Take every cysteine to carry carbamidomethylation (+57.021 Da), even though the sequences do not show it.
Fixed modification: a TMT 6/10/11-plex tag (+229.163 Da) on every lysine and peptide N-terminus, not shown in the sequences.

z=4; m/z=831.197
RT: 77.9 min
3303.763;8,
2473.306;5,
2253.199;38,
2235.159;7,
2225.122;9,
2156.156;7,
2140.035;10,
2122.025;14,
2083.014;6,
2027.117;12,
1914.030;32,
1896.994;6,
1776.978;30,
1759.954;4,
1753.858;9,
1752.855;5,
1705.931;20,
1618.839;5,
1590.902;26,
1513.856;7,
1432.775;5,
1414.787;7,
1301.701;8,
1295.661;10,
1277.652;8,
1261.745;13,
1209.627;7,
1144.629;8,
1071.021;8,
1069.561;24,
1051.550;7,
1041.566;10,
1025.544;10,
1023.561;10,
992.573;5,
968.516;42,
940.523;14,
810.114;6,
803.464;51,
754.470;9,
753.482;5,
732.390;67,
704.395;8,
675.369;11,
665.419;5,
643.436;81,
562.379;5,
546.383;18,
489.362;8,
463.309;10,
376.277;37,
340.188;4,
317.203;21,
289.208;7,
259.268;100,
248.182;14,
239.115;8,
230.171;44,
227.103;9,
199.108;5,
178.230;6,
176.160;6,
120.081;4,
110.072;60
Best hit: SPFGGGVHTPELHADSLEGLVAQQPGIK with a sodium ion in place of a proton (+21.982 Da) (unlocalised)
Confidence: 0.90
From protein: Pyruvate dehydrogenase E1 component subunit beta (pdhB, P21882); Protein's organism: Bacillus subtilis
What each peak is:
3303.763;8 "?",
2473.306;5 "y21-18",
2253.199;38 "y19",
2235.159;7 "?",
2225.122;9 "?",
2156.156;7 "y18",
2140.035;10 "b19",
2122.025;14 "b19-18",
2083.014;6 "b18",
2027.117;12 "y17",
1914.030;32 "y16",
1896.994;6 "y16-17",
1776.978;30 "y15",
1759.954;4 "y15-17",
1753.858;9 "?",
1752.855;5 "?",
1705.931;20 "y14",
1618.839;5 "?",
1590.902;26 "y13",
1513.856;7 "?",
1432.775;5 "?",
1414.787;7 "?",
1301.701;8 "?",
1295.661;10 "b11",
1277.652;8 "b11-18",
1261.745;13 "?",
1209.627;7 "?",
1144.629;8 "?",
1071.021;8 "?",
1069.561;24 "b9",
1051.550;7 "b9-18",
1041.566;10 "a9",
1025.544;10 "?",
1023.561;10 "?",
992.573;5 "?",
968.516;42 "b8",
940.523;14 "a8",
810.114;6 "?",
803.464;51 "?",
754.470;9 "y5-17",
753.482;5 "?",
732.390;67 "b6",
704.395;8 "a6",
675.369;11 "b5",
665.419;5 "?",
643.436;81 "y4",
562.379;5 "?",
546.383;18 "y3",
489.362;8 "y2",
463.309;10 "?",
376.277;37 "y1",
340.188;4 "int PEL",
317.203;21 "b1",
289.208;7 "a1",
259.268;100 "?",
248.182;14 "?",
239.115;8 "int HT",
230.171;44 "tag ion",
227.103;9 "int PE",
199.108;5 "int TP",
178.230;6 "?",
176.160;6 "?",
120.081;4 "Imm-F",
110.072;60 "Imm-H"

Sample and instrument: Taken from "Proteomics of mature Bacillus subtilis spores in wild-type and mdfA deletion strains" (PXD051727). Species of origin: Bacillus subtilis PY79. Sample conditions: strain: PY79; material: mature spores; extract: high pH reversed-phase peptide fraction; fraction: 5. Proteins were cut into peptides with trypsin. Data were collected on Orbitrap Fusion.